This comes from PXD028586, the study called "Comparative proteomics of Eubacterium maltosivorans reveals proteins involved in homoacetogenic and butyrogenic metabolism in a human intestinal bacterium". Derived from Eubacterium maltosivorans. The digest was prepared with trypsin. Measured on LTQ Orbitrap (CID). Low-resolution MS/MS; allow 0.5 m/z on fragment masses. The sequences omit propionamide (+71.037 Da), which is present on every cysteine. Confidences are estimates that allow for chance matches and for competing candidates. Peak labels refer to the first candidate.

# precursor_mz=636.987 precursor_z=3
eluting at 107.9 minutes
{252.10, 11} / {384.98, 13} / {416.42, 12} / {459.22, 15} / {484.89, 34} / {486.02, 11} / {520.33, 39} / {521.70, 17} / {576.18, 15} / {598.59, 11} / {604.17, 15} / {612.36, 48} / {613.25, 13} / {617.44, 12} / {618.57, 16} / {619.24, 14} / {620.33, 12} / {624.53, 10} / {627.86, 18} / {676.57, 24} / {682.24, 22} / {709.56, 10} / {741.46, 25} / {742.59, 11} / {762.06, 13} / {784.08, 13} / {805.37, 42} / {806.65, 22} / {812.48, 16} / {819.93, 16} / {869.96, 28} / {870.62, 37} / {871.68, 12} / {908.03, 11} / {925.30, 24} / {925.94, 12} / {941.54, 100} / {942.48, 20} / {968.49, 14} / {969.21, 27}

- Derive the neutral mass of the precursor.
  (m/z − 1.00728) × 3 = 1907.939 Da.

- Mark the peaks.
  y3+ +LKR (416.42), y5+ +EM (676.57), y6+ +E (805.37), y7+ +Y (968.49), y7++ (484.89), y8++ +A (520.33), b6+ (612.36), b7+ +E (741.46), b8+ +E (870.62), b9+ +A (941.54), b11++ +YE (617.44), b12++ +E (682.24), b6+ iso1 (613.25), b7+ iso1 (742.59), b8+ iso1 (871.68), b9+ iso1 (942.48)

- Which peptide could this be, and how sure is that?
  RDLGGIEEAYEEMLKR
Chance of being right: 99%

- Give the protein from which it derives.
  Phosphoribosylaminoimidazole-succinocarboxamide synthase (purC, A0A4P9C979), residues 217 to 232.

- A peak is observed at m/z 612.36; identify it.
  The ion b6+ gives the peak at m/z 612.36; it corresponds to the first 6 residues (RDLGGI), charge 1+.

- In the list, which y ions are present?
  y3, y5, y6, y7 and y8.